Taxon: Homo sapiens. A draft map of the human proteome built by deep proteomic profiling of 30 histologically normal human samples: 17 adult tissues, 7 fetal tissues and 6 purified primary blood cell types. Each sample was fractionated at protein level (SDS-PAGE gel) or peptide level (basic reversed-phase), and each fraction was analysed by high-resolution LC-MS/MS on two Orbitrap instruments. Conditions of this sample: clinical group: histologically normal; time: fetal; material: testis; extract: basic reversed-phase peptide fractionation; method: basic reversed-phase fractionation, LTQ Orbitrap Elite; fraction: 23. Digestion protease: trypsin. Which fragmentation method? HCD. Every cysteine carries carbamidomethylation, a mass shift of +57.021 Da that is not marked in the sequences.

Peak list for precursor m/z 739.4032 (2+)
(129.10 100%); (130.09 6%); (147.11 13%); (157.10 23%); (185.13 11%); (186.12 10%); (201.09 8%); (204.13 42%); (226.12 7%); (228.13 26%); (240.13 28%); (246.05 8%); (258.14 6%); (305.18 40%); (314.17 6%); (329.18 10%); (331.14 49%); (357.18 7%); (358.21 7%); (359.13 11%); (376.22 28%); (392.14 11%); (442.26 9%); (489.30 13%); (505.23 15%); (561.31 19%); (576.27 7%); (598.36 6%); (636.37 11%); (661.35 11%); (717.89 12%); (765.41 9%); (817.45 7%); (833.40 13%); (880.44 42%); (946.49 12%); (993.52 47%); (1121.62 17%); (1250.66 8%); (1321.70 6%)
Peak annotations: a1 = 129.10, y1-NH3 = 130.09, y1 = 147.11, b1 = 157.10, LA internal = 185.13, y2-H2O = 186.12, AE internal = 201.09, y2 = 204.13, b2 = 228.13, EK-H2O internal = 240.13, EK internal = 258.14, y3 = 305.18, a3 = 329.18, b3 = 357.18, y4-H2O = 358.21, y4 = 376.22, DEF internal = 392.14, AEKI internal = 442.26, y5 = 489.30, IDEF internal = 505.23, y10++ = 561.31, b5 = 598.36, y6 = 636.37, y12++ = 661.35, y7 = 765.41, y8 = 880.44, y9 = 993.52, y10 = 1121.62, y11 = 1250.66, y12 = 1321.70
Top hit: (carb)-IAEKIDEFLATGK - 0.99
Modifications: carbamylation on the N-terminus
Elemental formula: C66H108N16O22
Calculated mass: 1476.7824 Da
Intensity explained: 82%
Protein match: DNA polymerase beta (POLB, P06746)
Location: 69-81